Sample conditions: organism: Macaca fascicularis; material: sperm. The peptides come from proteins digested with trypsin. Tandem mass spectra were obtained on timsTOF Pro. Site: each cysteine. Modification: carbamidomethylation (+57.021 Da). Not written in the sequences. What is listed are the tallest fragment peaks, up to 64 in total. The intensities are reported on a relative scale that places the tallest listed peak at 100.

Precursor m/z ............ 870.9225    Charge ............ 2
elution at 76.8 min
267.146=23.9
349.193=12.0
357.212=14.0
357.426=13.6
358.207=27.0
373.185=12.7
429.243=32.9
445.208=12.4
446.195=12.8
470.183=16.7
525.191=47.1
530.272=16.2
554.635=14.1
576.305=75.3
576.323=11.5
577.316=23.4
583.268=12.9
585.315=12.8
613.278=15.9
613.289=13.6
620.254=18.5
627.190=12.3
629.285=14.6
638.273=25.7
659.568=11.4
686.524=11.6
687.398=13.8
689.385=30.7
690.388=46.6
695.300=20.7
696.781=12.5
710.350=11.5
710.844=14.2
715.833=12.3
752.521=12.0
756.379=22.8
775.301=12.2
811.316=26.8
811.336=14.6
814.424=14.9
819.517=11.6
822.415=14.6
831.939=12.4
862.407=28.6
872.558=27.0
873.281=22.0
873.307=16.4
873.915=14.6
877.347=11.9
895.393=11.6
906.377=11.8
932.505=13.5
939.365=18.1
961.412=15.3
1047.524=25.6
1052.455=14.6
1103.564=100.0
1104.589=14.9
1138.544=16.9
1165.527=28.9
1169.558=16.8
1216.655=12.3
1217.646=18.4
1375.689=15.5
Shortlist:
  FFDDLGDELLFAKPN (0.99)
Molecular formula: C82H117N17O25
Explained intensity: 41%
Bonds covered: 9 of 14
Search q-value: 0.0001
Peptide ends: one end was not made by the enzyme
Matched peaks: 358.207 is y3, 429.243 is y4, 576.305 is y5, 689.385 is y6, 1103.564 is y10, 1216.655 is y11, 525.191 is b4, 638.273 is b5, 695.300 is b6, 939.365 is b8, 1052.455 is b9, 1165.527 is b10, 756.379 is b13 2+, 620.254 is b5-H2O, 267.146 is a2, 862.407 is prec-NH3 2+